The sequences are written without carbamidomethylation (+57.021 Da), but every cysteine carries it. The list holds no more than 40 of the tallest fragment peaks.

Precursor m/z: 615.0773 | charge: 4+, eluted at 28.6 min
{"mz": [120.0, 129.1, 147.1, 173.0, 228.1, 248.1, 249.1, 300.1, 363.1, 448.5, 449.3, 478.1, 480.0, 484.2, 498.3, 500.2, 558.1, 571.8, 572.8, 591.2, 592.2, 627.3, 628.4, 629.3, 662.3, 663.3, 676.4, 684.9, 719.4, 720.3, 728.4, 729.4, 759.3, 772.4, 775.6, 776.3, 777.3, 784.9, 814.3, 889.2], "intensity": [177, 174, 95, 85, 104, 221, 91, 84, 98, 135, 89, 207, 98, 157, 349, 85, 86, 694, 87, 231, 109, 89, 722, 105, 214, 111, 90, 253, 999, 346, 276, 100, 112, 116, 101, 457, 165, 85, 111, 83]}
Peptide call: IANHEHGHVFLISLLNALDDTK - near certain
Modified residues: none | Monoisotopic mass: 2456.2812 Da | Explained intensity: 73% | Bond coverage: 14 of 21 | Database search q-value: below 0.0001 | Protein match: Protein penguin (peng, O61345) | Protein positions: 396-417 | Taxon: Drosophila melanogaster | Stretches of unproven order: I1-G7, H8-V9
Matched peaks:
y1: 147.1
y2: 248.1
y3: 363.1
y4: 478.1
y5: 591.2
y6: 662.3
y7: 776.3
b7: 759.3
b9(2+): 498.3
b10(2+): 571.8
b11(2+): 628.4
b12(2+): 684.9
b13(2+): 728.4
b14(2+): 784.9
y1-H2O: 129.1
y14-H2O(2+): 772.4
b13-H2O(2+): 719.4
F immonium: 120.0
y5 iso1: 592.2
y6 iso1: 663.3
y7 iso1: 777.3

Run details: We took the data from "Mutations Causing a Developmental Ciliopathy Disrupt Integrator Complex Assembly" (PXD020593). The study's record names Drosophila melanogaster and Homo sapiens. Recorded for this sample: strain: S2. Proteolytic enzyme: trypsin. The experiment used Orbitrap Fusion as its mass spectrometer. Fragment tolerance: 0.5 m/z.